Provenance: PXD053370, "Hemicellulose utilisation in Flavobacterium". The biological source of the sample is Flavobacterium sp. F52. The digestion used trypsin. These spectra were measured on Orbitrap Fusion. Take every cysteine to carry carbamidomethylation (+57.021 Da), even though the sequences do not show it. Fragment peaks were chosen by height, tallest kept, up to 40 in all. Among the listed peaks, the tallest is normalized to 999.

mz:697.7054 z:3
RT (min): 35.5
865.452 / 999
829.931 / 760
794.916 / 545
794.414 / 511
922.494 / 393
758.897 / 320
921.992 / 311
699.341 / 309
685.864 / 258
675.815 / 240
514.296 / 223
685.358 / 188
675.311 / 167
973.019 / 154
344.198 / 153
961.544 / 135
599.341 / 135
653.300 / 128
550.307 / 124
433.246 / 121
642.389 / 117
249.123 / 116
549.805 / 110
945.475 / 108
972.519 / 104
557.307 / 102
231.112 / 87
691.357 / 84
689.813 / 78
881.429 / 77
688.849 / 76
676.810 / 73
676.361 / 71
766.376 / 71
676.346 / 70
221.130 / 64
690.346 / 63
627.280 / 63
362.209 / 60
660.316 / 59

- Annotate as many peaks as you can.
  [(514.296, "y_5"), (642.389, "y_6 +K"), (961.544, "y_9 +GVY"), (549.805, "y_10 2+ +H"), (599.341, "y_11 2+ +V"), (685.358, "y_13 2+ +GN(+0.98)"), (758.897, "y_14 2+ +F"), (794.414, "y_15 2+ +A"), (829.931, "y_16 2+ +A"), (865.452, "y_17 2+ +A"), (921.992, "y_18 2+ +I"), (972.519, "y_19 2+ +T"), (249.123, "b_2 +FT"), (362.209, "b_3 +I"), (433.246, "b_4 +A"), (231.112, "b_2-H2O"), (344.198, "b_3-H2O"), (557.307, "b_6-H2O"), (221.130, "a_2"), (550.307, "y_10 2+ isotope"), (685.864, "y_13 2+ isotope"), (794.916, "y_15 2+ isotope"), (922.494, "y_18 2+ isotope"), (973.019, "y_19 2+ isotope")]

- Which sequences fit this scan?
  FTIAAAFGN(+0.98)VHGVYKPGNVK
Assignment confidence: 98%

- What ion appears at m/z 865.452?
  The identity of the m/z 865.452 peak is y_17 2+: the last 17 residues (AAAFGNVHGVYKPGNVK), charge 2+.

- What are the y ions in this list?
  y5, y6, y9, y10, y11, y13, y14, y15, y16, y17, y18 and y19.

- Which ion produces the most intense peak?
  Assignment for m/z 865.452: y_17 2+, i.e. the last 17 residues (AAAFGNVHGVYKPGNVK), charge 2+.

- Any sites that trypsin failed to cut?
  No site was missed.